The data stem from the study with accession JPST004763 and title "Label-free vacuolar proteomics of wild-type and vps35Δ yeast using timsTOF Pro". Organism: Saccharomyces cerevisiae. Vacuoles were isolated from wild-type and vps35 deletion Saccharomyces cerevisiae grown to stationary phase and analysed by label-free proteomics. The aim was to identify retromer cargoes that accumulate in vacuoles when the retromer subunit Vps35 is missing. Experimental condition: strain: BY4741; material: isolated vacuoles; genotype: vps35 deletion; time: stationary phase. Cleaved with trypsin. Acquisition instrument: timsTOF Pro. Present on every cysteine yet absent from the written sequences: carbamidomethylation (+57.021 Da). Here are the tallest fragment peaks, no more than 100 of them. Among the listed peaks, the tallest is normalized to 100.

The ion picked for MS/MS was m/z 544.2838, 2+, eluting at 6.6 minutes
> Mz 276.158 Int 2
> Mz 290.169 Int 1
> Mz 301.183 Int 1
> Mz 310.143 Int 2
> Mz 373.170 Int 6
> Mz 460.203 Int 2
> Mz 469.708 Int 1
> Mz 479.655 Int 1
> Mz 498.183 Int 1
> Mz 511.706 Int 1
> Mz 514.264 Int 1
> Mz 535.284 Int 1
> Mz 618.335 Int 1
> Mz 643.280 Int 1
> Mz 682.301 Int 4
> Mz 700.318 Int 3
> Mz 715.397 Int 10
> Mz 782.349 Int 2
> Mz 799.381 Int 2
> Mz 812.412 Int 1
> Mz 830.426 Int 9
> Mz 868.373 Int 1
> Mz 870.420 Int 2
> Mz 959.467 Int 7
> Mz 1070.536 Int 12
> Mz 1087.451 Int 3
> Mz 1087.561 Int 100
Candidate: KEDPETVAAK
Certainty: confident
Modified residues: none | Elemental formula: C46H78N12O18 | Monoisotopic mass: 1086.5557 Da | Explained intensity: 83% | Backbone bonds with an ion: 6 of 9 | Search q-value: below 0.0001 | Protein: Protein kinase-like protein SCY1 (SCY1, P53009) | Protein positions: 643-652 | Measured neutral mass: 1086.553 Da | Residues whose order the peaks leave open: P4-T6, A9-K10
Explained peaks: b3 = 373.170, prec-H2O 2+ = 535.284, b6-H2O = 682.301, b6 = 700.318, y7 = 715.397, b7-NH3 = 782.349, b7 = 799.381, y8-H2O = 812.412, y8 = 830.426, b8 = 870.420, y9 = 959.467, prec = 1087.561